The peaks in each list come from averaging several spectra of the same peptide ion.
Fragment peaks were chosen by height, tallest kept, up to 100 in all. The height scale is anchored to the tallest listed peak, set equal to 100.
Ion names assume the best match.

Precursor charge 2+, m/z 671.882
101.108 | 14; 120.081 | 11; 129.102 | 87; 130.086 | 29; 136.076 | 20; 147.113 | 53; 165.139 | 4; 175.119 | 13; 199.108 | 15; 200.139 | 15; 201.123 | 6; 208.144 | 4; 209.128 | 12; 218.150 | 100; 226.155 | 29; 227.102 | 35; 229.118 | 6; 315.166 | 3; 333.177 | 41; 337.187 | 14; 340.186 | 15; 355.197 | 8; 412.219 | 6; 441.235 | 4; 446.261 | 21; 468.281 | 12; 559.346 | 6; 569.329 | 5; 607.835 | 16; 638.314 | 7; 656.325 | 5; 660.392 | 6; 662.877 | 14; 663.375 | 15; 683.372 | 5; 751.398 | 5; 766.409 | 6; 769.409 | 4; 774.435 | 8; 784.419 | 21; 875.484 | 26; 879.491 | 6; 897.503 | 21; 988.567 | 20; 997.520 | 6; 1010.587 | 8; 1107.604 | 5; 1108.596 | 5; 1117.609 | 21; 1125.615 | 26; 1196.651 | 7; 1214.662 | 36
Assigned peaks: y1 = 147.11, y2 = 218.15, y3 = 333.18, y4 = 446.26, y5 = 559.35, y6 = 660.39, y7 = 774.44, y8 = 875.48, y9 = 988.57, y10 = 1117.61, y11 = 1214.66, y11++ = 607.84, b2 = 226.16, b3 = 355.20, b4 = 468.28, b5 = 569.33, b6 = 683.37, b7 = 784.42, b8 = 897.50, b9 = 1010.59, b10 = 1125.62, b11 = 1196.65, y1-H2O = 129.10, y1-NH3 = 130.09, y2-H2O = 200.14, y2-NH3 = 201.12, y3-H2O = 315.17, b2-H2O = 208.14, b2-NH3 = 209.13, b3-H2O = 337.19, b7-H2O = 766.41, b8-H2O = 879.49, b10-H2O = 1107.60, b10-NH3 = 1108.60, a1 = 101.11, precursor-H2O++ = 662.88, precursor-NH3++ = 663.38, internal PE-CO = 199.11, internal PE = 227.10, internal ID = 229.12, internal PEI = 340.19, internal PEIT = 441.24, internal PEITNT = 656.33
Best candidate: KPEITNTIIDAK
Certainty: confident, 99%
PTMs: none | Formula: C59H103N15O20 | Monoisotopic mass: 1341.7504 Da | Explained intensity: 91% | Cleavages seen: 11 of 11 | Residues whose order the peaks leave open: none

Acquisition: Sample species: Escherichia coli. Fragmentation type: HCD.